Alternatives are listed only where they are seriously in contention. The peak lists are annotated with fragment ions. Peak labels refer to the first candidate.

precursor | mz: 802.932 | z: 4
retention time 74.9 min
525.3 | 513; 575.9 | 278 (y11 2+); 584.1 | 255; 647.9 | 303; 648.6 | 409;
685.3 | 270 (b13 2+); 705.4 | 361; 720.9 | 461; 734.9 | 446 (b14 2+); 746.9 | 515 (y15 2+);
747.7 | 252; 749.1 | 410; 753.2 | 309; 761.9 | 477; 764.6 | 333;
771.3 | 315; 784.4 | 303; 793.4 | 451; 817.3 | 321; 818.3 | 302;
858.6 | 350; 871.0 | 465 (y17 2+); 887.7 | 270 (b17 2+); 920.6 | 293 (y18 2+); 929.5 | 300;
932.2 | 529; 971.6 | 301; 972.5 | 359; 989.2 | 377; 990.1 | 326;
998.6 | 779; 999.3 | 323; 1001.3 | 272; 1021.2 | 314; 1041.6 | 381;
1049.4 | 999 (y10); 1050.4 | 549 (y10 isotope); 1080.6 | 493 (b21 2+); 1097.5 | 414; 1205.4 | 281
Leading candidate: TLAVKPLSETTDLVFTGVSVTPDPQDPGPVK (uncertain)
Observed mass: 3207.699 Da

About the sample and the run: Digest: trypsin. Note that fragmentation was by CID. The fragment scans are low resolution (about ±0.5 m/z).